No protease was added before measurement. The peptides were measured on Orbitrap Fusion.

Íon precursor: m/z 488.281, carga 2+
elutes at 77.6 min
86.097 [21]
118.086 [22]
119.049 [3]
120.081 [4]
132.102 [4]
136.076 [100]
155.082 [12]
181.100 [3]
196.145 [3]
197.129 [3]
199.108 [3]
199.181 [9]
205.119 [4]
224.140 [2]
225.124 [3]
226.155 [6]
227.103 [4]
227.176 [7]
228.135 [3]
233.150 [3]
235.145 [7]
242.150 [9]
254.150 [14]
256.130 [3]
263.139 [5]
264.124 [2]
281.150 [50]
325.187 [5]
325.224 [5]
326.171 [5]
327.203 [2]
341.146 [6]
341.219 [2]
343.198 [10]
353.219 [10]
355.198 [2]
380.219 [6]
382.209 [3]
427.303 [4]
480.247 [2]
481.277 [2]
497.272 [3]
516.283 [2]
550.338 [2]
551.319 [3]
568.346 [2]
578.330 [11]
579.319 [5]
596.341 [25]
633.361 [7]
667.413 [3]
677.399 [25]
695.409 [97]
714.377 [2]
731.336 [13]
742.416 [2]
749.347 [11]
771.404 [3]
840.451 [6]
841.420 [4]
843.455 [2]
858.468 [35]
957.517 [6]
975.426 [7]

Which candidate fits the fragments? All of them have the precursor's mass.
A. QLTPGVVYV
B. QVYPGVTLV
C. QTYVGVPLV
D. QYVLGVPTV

The peptide is QLTPGVVYV (A).

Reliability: 99%
What each peak is:
- L/I immonium, 86.097
- y1, 118.086
- Y immonium, 136.076
- int. PG, 155.082
- int. TP, 199.108
- b2-H2O, 224.140
- b2-NH3, 225.124
- b2, 242.150
- int. PGV, 254.150
- int. TPG, 256.130
- y2-H2O, 263.139
- y2, 281.150
- b3-H2O, 325.187
- b3-NH3, 326.171
- b3, 343.198
- int. PGVV, 353.219
- int. TPGV, 355.198
- y3, 380.219
- b5-NH3, 480.247
- b5, 497.272
- int. PGVVY, 516.283
- a6, 568.346
- b6-H2O, 578.330
- b6-NH3, 579.319
- b6, 596.341
- y6, 633.361
- a7, 667.413
- b7-H2O, 677.399
- b7, 695.409
- b8, 858.468